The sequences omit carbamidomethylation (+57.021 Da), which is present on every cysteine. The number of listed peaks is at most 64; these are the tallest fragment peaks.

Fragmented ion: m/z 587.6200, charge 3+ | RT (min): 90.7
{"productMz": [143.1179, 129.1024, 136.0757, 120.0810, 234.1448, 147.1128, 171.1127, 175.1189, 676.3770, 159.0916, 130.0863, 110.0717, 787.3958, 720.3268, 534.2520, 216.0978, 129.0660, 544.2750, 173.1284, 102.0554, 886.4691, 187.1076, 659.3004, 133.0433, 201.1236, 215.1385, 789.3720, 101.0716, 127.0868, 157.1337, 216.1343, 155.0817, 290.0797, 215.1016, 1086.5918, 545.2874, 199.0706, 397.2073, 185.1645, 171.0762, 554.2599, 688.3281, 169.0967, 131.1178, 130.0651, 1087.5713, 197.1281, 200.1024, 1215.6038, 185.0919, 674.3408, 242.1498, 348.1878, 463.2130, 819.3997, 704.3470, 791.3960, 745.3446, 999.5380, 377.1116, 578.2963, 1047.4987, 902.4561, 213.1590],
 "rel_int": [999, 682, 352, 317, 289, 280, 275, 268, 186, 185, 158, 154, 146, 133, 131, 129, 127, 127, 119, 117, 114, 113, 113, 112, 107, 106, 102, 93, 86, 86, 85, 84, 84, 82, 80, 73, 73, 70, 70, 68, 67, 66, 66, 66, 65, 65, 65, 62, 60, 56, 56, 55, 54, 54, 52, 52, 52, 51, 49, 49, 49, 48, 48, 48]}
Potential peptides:
  AVTNCESLVKDFYSK 0.99
Modifications: only the fixed ones | Elemental formula: C77H121N19O26S | Monoisotopic mass: 1759.8451 Da | Cleavages seen: 13 of 14 | Source protein: Histone-lysine N-methyltransferase SETDB1 (SETDB1, Q15047) | Organism: Homo sapiens | Neutral mass: 1759.838 Da | Order not shown by the fragments: A1-V2
Assigned peaks:
102.0554 → immonium E
120.0810 → immonium F
129.1024 → y1-H2O
130.0863 → y1-NH3
133.0433 → immonium C(cam)
136.0757 → immonium Y
143.1179 → a2
147.1128 → y1
171.1127 → b2
173.1284 → internal VT-CO
185.1645 → internal LV-CO
201.1236 → internal VT
213.1590 → internal LV
216.0978 → internal TN
216.1343 → y2-H2O
234.1448 → y2
290.0797 → internal CE
377.1116 → internal CES
397.2073 → y3
544.2750 → y4
554.2599 → internal KDFY
659.3004 → y5
688.3281 → y11 2+
745.3446 → y12 2+
787.3958 → y6
886.4691 → y7
999.5380 → y8
1086.5918 → y9
1215.6038 → y10

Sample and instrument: The sample is from Homo sapiens. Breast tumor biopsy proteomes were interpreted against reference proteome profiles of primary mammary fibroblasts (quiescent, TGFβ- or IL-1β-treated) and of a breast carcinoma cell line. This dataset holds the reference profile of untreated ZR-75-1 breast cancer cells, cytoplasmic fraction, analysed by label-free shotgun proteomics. The proteins underwent trypsin digestion. Tandem mass spectra were obtained by HCD.